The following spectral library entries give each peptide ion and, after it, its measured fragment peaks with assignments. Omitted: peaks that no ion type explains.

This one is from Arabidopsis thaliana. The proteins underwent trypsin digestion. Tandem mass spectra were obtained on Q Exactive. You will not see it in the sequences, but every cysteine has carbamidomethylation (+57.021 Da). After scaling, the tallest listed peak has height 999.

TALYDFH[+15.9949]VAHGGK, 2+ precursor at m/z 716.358
[398.21, 141] y_4
[469.26, 92] y_5
[492.24, 165] y_9²⁺
[568.32, 60] y_6
[573.77, 252] y_10²⁺
[630.31, 160] y_11²⁺
[704.34, 179] y_7-NH3
[721.38, 110] y_7
[868.44, 287] y_8
[965.46, 123] y_9-H2O
[983.47, 999] y_9
[1146.54, 949] y_10
[1259.62, 337] y_11
Probability: 0.90